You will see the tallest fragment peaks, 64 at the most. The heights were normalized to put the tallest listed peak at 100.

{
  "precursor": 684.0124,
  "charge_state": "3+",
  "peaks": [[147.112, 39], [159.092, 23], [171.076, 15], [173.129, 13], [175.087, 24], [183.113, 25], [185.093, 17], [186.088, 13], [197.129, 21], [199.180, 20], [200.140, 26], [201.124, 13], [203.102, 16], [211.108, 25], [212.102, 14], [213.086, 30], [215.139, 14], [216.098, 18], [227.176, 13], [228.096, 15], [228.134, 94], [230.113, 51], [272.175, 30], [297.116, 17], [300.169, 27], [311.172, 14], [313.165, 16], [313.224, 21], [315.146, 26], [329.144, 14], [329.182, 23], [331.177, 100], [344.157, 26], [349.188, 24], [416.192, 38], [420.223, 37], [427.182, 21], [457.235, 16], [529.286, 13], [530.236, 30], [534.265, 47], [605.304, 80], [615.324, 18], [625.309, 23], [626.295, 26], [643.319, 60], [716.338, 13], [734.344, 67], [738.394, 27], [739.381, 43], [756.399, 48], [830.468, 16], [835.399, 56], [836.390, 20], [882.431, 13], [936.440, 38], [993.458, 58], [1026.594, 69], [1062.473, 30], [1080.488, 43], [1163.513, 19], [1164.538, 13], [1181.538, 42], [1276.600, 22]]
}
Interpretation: INTQWLLTSGTTEANAW[Oxidation]K
Match confidence: 90%
Calculated mass: 2049.0167 Da; Mass error: -0.7 ppm; Matched intensity: 81%; Cleavages seen: 16 of 17; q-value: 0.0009; Protein match: Streptavidin (P22629); Organism: Streptomyces avidinii; Order taken from the database: I1-N2
Explained peaks:
147.112 → y1
159.092 → imm W
185.093 → internal TT-H2O
186.088 → internal AN
197.129 → internal LT-H2O
199.180 → internal LL-CO
200.140 → a2
203.102 → internal TT
211.108 → b2-NH3
212.102 → internal TQ-H2O
215.139 → internal LT
216.098 → internal NT
227.176 → internal LL
228.134 → b2
230.113 → internal TQ
272.175 → internal WL-CO
300.169 → internal WL
311.172 → b3-H2O
315.146 → internal QW
329.182 → b3
331.177 → y2-H2O
344.157 → internal NTQ
349.188 → y2
416.192 → internal TQW
420.223 → y3
457.235 → b4
530.236 → internal NTQW
534.265 → y4
605.304 → y5
615.324 → a5
625.309 → b5-H2O
626.295 → b5-NH3
643.319 → b5
716.338 → y6-H2O
734.344 → y6
738.394 → b6-H2O
739.381 → b6-NH3
756.399 → b6
835.399 → y7
936.440 → y8
993.458 → y9
1062.473 → y10-H2O
1080.488 → y10
1163.513 → y11-H2O
1181.538 → y11
1276.600 → y12-H2O

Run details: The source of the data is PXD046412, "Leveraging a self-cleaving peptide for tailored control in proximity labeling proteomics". Biological source: Homo sapiens. The sample: material: cells; extract: streptavidin pull-down of biotinylated proteins. Digest: trypsin. Instrument for these spectra: Q Exactive HF. Fragment peaks have been charge-reduced to 1+ wherever their charge could be determined.